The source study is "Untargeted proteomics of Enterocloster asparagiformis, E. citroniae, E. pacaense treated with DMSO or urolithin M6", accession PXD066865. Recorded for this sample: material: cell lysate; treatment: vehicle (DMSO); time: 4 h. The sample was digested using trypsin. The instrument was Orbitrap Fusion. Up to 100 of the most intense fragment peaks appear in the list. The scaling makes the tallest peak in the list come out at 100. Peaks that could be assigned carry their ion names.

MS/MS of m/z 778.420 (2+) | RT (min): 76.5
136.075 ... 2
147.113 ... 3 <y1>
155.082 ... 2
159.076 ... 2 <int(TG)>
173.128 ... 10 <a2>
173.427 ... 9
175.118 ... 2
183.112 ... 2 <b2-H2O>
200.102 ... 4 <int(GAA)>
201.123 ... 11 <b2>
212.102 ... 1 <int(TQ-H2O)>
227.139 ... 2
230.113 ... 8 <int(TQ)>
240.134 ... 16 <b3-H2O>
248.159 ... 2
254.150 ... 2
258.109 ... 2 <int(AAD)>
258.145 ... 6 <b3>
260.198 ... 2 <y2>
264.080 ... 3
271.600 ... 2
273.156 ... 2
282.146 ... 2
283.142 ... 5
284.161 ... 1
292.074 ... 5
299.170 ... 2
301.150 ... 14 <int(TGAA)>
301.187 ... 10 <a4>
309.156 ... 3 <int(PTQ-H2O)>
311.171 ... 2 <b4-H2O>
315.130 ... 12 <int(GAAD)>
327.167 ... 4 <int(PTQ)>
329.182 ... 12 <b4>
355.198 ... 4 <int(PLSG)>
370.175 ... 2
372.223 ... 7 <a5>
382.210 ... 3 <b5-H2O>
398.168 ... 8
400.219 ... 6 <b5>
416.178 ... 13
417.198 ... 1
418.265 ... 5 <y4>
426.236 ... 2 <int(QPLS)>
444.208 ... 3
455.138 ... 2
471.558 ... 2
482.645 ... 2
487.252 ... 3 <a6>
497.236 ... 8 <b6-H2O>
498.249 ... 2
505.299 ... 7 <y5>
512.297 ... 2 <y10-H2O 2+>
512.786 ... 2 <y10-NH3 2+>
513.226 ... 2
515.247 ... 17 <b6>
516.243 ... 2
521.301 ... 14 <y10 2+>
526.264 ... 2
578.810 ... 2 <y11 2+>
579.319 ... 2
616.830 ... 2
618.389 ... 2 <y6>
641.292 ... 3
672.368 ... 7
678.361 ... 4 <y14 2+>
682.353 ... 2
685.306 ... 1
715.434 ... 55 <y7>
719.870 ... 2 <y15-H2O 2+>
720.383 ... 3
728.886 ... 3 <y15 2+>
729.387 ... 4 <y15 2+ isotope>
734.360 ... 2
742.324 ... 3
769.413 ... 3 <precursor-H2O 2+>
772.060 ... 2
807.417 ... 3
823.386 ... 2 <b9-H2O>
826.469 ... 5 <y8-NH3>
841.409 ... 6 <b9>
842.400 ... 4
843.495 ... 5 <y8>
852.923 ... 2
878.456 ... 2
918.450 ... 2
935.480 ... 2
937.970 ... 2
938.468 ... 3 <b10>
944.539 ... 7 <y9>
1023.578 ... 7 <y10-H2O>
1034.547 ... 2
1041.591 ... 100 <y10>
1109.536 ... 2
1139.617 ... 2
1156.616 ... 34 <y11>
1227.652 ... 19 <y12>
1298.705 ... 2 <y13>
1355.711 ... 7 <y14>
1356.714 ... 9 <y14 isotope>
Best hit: VTGAADPTQPLSGTLK, very strong, 99%
Modified residues: none | Formula: C67H114N18O24 | Theoretical neutral mass: 1554.8253 Da | Explained intensity: 78% | Bond coverage: 14 of 15 | From protein: Phosphoribosylformylglycinamidine synthase (WMQ36_18890, A0ABV1DB76) | Residues: 362-377 | Observed mass: 1554.825 Da | Stretches of unproven order: G13-T14